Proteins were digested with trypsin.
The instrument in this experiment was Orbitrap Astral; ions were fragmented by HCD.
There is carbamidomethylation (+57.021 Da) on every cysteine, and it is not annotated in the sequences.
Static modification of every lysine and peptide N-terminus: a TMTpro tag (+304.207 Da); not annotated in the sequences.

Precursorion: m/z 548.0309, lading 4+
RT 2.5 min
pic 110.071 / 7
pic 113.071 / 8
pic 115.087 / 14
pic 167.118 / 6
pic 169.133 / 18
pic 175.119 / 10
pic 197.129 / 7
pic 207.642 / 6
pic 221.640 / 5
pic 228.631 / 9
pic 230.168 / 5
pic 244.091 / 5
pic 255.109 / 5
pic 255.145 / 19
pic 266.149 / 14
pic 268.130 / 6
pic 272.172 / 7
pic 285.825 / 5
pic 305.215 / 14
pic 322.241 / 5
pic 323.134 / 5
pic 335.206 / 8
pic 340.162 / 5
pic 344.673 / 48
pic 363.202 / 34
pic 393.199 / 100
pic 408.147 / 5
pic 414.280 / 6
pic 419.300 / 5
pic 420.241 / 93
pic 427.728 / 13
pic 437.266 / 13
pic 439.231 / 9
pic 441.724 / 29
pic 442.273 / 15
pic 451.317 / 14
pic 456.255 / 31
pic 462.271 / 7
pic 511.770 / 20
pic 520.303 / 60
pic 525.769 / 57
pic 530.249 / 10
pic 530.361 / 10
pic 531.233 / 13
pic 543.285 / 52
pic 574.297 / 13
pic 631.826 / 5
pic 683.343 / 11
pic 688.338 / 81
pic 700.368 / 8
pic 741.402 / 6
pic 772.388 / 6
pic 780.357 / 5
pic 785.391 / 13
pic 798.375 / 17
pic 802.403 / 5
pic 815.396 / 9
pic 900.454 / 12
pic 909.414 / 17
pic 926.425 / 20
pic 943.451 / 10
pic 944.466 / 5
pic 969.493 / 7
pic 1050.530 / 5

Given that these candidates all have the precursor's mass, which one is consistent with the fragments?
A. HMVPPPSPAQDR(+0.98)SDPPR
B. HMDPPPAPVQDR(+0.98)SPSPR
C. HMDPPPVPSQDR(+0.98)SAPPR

Result: B, HMDPPPAPVQDR(+0.98)SPSPR.

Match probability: 0.90
Fragment matches: b4^2+ (393.199); b3 (688.338); b7^2+ (525.769); y5 (543.285); b3^2+ (344.673); internal PPPA (363.202); y4 (456.255); b5^2+ (441.724); y8-NH3 (926.425); y2-NH3 (255.145); internal PV-CO (169.133); y7-NH3 (798.375); b1 (442.273); intact tag (305.215); internal PPA (266.149); b4 (785.391); b8^2+ (574.297); y6-NH3 (683.343); y8 (943.451); y1 (175.119); y4^2+ (228.631); y7 (815.396); y4-NH3 (439.231); y6 (700.368); internal PPAPV (462.271); y2 (272.172); H immonium (110.071); internal PV (197.129); a1 (414.280); b7 (1050.530); internal QD (244.091); b1^2+ (221.640)